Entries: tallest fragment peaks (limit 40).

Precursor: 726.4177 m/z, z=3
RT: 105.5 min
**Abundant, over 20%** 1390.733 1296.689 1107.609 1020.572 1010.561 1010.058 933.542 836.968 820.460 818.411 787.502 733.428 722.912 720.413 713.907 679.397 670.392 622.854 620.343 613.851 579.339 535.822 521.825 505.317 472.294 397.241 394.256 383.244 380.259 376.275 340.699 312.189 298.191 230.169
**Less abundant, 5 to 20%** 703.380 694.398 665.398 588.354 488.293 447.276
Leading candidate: [+229.1629]-EK[+229.1629]APWSSLSIDEK[+229.1629]
Confidence in the match: 0.98
Modified residues: a TMT 6/10/11-plex tag on the N-terminus, a TMT 6/10/11-plex tag on K2 and a TMT 6/10/11-plex tag on K13
Elemental formula: C90[13C]12H164N19[15N]3O29
Theoretical neutral mass: 2176.2348 Da
Explained intensity: 63%
Cleavages seen: 9 of 12
Protein match: Cytochrome c oxidase subunit 4 (COX4I1, A0ABI7WGZ5)
Organism: Felis catus
Measured neutral mass: 2176.231 Da
Marked peaks:
| m/z | ion |
|---|---|
| 230.169 | cleaved tag |
| 376.275 | y1 |
| 394.256 | b3++ |
| 488.293 | y2-NH3 |
| 505.317 | y2 |
| 535.822 | b5++ |
| 579.339 | b6++ |
| 613.851 | b7-H2O++ |
| 620.343 | y3 |
| 622.854 | b7++ |
| 670.392 | b8-H2O++ |
| 679.397 | b8++ |
| 713.907 | b9-H2O++ |
| 720.413 | precursor-H2O+++ |
| 722.912 | b9++ |
| 733.428 | y4 |
| 787.502 | b3 |
| 820.460 | y5 |
| 836.968 | b11++ |
| 933.542 | y6 |
| 1020.572 | y7 |
| 1107.609 | y8 |
| 1390.733 | y10 |

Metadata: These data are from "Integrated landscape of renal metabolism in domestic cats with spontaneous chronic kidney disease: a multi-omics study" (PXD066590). Organism of origin: Felis catus. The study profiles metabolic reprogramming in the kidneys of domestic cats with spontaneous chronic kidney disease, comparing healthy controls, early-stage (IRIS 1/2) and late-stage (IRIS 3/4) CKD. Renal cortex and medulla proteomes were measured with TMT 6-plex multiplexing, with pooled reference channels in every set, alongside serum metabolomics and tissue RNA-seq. Sample conditions: material: kidney cortex. The enzyme used for digestion was trypsin. The instrument was Orbitrap Fusion Lumos.